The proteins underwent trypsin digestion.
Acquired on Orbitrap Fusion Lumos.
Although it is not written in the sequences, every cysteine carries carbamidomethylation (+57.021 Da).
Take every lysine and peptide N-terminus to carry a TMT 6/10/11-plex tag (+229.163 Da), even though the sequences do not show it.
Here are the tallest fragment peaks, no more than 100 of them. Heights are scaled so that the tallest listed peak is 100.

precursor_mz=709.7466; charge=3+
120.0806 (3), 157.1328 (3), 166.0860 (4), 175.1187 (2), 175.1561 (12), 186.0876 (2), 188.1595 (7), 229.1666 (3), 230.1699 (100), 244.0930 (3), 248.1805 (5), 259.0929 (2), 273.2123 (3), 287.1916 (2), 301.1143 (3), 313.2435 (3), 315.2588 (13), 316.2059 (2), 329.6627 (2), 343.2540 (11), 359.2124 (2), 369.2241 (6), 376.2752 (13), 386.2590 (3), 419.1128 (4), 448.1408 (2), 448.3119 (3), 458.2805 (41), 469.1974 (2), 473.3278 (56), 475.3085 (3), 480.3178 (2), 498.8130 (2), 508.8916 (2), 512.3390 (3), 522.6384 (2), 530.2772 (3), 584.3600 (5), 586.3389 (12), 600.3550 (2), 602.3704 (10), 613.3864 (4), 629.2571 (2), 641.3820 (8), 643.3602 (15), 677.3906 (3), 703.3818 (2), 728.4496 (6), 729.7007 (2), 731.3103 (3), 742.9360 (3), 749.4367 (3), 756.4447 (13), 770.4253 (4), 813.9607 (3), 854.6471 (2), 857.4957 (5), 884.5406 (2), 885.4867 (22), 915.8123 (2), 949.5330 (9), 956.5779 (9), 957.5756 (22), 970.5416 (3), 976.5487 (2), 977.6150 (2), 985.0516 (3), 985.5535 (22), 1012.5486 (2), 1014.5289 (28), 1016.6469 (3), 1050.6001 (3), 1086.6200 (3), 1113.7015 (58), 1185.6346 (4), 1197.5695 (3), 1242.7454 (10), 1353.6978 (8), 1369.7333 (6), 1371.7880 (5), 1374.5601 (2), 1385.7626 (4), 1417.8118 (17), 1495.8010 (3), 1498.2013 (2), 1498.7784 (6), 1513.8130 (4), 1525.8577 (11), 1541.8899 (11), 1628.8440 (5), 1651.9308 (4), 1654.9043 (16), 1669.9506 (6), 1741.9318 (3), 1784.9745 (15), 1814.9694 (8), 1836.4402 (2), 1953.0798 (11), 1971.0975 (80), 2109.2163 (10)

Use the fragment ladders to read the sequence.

The 3+ precursor at m/z 709.7466 corresponds to a neutral mass of 2126.218 Da.

From a start of water plus a proton (19.018), the y ions read from the C-terminal end:
y1 376.2752: +357.2574 = K(+229.16)
y2 473.3278: +97.0526 = P
y3 602.3704: +129.0426 = E
y5 1016.6469: +414.2765 = a gap that fits G + K(+229.16) (order open)
y6 1113.7015: +97.0546 = P
y7 1242.7454: +129.0439 = E
y8 1371.7880: +129.0426 = E
y10 1541.8899: +170.1019 = a gap that fits A + V, or G + L/I (order open)
y11 1669.9506: +128.0607 = Q
y12 1784.9745: +115.0239 = D
End of the y ladder to MH+: 342.25 = L/I with the terminal +229.16

b ions, from the N-terminus, starting at a proton (1.007):
b1 343.2540: +342.2467 = L/I with the terminal +229.16
b2 458.2805: +115.0265 = D
b3 586.3389: +128.0584 = Q
b4 643.3602: +57.0213 = G
b5 756.4447: +113.0845 = L/I
b6 885.4867: +129.0420 = E
b7 1014.5289: +129.0422 = E
b? 1525.8577: +511.3288 = a gap of unknown composition
b? 1654.9043: +129.0466 = E
From the end of the b ladder to the whole peptide (MH+, less water): 454.31 = a gap that fits K(+229.16) + P (order open)

What the steps support is LDQGLEEP(414.2765 Da)EPK; they leave the rest open. L is written for L/I.

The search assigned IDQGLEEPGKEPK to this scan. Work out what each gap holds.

- GK[+229.1629]: calculated 414.279, observed 414.2765
The whole peptide comes to 2126.219 Da, against 2126.218 measured.

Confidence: 0.99
Peaks accounted for:
230.17,whole tag
1113.70,y6
473.33,y2
458.28,b2
1014.53,b7
885.49,b6
1654.90,b11
643.36,b4
1784.97,y12
315.26,a1
756.44,b5
376.28,y1
586.34,b3
343.25,b1
1525.86,b10
1541.89,y10
602.37,y3
1242.75,y7
641.38,internal EPGK
728.45,a5
1669.95,y11
1371.79,y8
584.36,y3-18
857.50,a6
1651.93,y11-18
742.94,y9^2+
512.34,internal PGK
301.11,internal DQG
677.39,y8-18^2+
1016.65,y5
244.09,internal DQ
480.32,y4^2+
259.09,internal EE
186.09,internal QG